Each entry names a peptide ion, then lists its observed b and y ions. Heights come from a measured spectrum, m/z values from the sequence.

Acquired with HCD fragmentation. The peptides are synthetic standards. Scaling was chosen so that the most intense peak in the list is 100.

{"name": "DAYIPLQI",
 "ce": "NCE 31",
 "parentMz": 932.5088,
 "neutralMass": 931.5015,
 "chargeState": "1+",
 "m_z": [187.071, 260.160, 350.135, 373.245, 463.219, 470.297, 560.271, 583.381, 673.356],
 "RelativeIntensity": [7, 50, 65, 10, 6, 100, 5, 8, 1],
 "label": ["b2", "y2", "b3", "y3", "b4", "y4", "b5", "y5", "b6"]}

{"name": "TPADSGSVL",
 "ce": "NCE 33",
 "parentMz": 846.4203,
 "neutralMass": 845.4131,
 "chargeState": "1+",
 "m_z": [199.108, 231.170, 270.145, 385.172, 472.204, 529.225, 616.257, 715.326, 745.373],
 "RelativeIntensity": [57, 9, 44, 100, 39, 22, 53, 19, 22],
 "label": ["b2", "y2", "b3", "b4", "b5", "b6", "b7", "b8", "y8"]}

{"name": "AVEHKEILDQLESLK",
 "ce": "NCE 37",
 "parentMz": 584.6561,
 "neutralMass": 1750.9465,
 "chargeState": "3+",
 "m_z": [147.113, 171.113, 260.197, 295.181, 300.155, 347.229, 347.680, 404.222, 437.214, 460.764, 476.271, 518.277, 565.309, 582.306, 589.356, 638.848, 658.377, 694.352, 717.414, 726.906, 791.428, 807.436, 832.441, 840.962, 920.520, 945.525, 1035.547, 1058.609, 1163.605, 1187.652, 1315.747],
 "RelativeIntensity": [68, 69, 31, 1, 5, 90, 11, 19, 29, 7, 66, 15, 30, 8, 73, 2, 10, 72, 45, 20, 6, 43, 100, 1, 7, 37, 8, 15, 4, 22, 14],
 "label": ["y1", "b2", "y2", "y5²⁺", "b3", "y3", "b6²⁺", "b7²⁺", "b4", "b8²⁺", "y4", "b9²⁺", "b5", "b10²⁺", "y5", "b11²⁺", "y11²⁺", "b6", "y6", "y12²⁺", "y13²⁺", "b7", "y7", "y14²⁺", "b8", "y8", "b9", "y9", "b10", "y10", "y11"]}

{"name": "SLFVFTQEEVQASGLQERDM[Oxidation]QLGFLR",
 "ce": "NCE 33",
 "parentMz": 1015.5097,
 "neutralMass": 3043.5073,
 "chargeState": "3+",
 "m_z": [175.119, 201.123, 288.203, 348.192, 447.260, 492.293, 576.303, 594.329, 704.854, 733.436, 789.906, 833.422, 868.941, 880.471, 932.970, 952.477, 982.505, 1047.026, 1081.520, 1111.547, 1151.599, 1175.576, 1226.100, 1299.635, 1308.647, 1349.169, 1422.703],
 "RelativeIntensity": [19, 64, 2, 100, 20, 4, 6, 3, 2, 3, 5, 13, 15, 9, 17, 2, 13, 18, 2, 21, 3, 13, 33, 33, 3, 6, 5],
 "label": ["y1", "b2", "y2", "b3", "b4", "y4", "y9²⁺", "b5", "y11²⁺", "y6", "y13²⁺", "y14²⁺", "y15²⁺", "y7", "y16²⁺", "b8", "y17²⁺", "y18²⁺", "b9", "y19²⁺", "y9", "y20²⁺", "y21²⁺", "y22²⁺", "b11", "y23²⁺", "y24²⁺"]}

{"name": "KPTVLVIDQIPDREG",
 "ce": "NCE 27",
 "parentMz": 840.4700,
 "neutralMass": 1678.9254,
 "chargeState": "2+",
 "m_z": [226.155, 361.183, 426.271, 539.355, 573.263, 638.424, 686.347, 738.433, 751.508, 776.422, 802.954, 814.405, 866.535, 929.432, 1042.516, 1107.677, 1141.585, 1254.669, 1353.737, 1454.785, 1551.838],
 "RelativeIntensity": [73, 51, 39, 44, 100, 42, 24, 26, 35, 73, 19, 92, 34, 71, 96, 42, 78, 84, 29, 43, 43],
 "label": ["b2", "y3", "b4", "b5", "y5", "b6", "y6", "b13²⁺", "b7", "y14²⁺", "b14²⁺", "y7", "b8", "y8", "y9", "b10", "y10", "y11", "y12", "y13", "y14"]}